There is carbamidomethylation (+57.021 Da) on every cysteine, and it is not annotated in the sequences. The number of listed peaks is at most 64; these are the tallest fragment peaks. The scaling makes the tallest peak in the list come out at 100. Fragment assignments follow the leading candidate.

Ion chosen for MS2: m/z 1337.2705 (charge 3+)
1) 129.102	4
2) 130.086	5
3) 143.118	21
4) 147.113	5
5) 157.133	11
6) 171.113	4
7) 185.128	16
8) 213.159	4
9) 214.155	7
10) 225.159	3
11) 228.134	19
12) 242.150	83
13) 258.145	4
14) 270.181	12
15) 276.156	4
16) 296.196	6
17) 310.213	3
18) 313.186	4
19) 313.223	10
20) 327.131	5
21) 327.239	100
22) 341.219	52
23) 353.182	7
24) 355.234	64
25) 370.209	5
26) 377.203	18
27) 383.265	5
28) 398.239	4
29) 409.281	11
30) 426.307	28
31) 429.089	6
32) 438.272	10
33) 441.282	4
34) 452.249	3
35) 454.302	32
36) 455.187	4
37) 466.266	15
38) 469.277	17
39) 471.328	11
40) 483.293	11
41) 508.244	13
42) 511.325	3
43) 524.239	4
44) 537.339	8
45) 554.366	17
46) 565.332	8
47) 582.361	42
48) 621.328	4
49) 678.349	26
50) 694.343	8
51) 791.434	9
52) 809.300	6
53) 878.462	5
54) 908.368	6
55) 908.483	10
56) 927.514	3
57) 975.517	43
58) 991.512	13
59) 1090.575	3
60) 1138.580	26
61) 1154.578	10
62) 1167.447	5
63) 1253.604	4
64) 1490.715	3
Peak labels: y1 = 147.113, y2 = 276.156, y3 = 377.203, y4 = 508.244, y5 = 621.328, y6 = 678.349, y7 = 791.434, y8 = 878.462, y9 = 975.517, y10 = 1138.580, b2 = 185.128, b3 = 242.150, b4 = 355.234, b5 = 454.302, b6 = 582.361, b9 = 908.483, b12 = 1253.604, y1-H2O = 129.102, y1-NH3 = 130.086, y2-H2O = 258.145, b6-NH3 = 565.332, a2 = 157.133, a3 = 214.155, a4 = 327.239, a5 = 426.307, a6 = 554.366, int. GI-CO = 143.118, int. GI = 171.113, int. IV = 213.159, int. VQ = 228.134, int. GIV = 270.181, int. PND = 327.131, int. IVQ = 341.219, int. GIVQ = 398.239, int. IVQP = 438.272, int. QPND = 455.187
Plausible peptides:
  LAGIVQPNDGQCHVGSDNHYSASTTM[Oxidation]DYPSLGLMTEK (confidence 0.90)
Modifications: oxidation on M26
Chemical formula: C168H261N47O61S3
Monoisotopic mass: 4008.7928 Da
Intensity explained: 79%
Taxon: Homo sapiens
Precursor neutral mass: 4008.790 Da

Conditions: Sample species: Homo sapiens. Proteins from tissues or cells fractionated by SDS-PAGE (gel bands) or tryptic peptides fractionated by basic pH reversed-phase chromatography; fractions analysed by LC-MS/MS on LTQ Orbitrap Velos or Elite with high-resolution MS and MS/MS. Experimental condition: clinical group: histologically normal; time: adult; material: platelets; extract: basic reversed-phase peptide fractionation; method: basic reversed-phase fractionation, LTQ Orbitrap Velos; fraction: 21. Digestion of the proteins employed trypsin. The spectra were recorded with HCD fragmentation.